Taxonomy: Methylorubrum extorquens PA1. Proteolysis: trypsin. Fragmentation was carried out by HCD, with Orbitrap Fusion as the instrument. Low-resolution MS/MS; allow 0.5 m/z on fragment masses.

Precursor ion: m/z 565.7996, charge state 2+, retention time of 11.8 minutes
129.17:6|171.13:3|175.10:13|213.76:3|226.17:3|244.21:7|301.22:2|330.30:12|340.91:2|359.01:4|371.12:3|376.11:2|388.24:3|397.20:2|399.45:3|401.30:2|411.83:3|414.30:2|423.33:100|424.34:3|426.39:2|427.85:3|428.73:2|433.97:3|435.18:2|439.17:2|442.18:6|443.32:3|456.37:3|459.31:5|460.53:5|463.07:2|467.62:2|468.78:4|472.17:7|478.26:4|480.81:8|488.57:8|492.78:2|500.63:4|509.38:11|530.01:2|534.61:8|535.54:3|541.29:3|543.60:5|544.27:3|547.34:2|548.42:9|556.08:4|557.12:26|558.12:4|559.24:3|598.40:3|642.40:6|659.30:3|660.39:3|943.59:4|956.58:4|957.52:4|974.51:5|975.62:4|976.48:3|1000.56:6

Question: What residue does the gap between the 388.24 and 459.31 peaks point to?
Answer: Delta = 71.07; match: alanine (A) (residue mass 71.04).

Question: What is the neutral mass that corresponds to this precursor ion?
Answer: First m/z − 1.00728, then × 2: 1129.585 Da.

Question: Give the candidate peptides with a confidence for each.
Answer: IGDGETVAGRR [99%]

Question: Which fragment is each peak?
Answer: 423.33 = y(8) 2+, 557.12 = parent-H2O 2+, 175.10 = y(1), 330.30 = y(6) 2+, 509.38 = y(10) 2+, 472.17 = b(5), 1000.56 = y(10)-NH3, 642.40 = y(6)-NH3, 459.31 = y(4), 956.58 = b(10), 659.30 = y(6), 171.13 = b(2), 388.24 = y(3), 541.29 = y(5)-NH3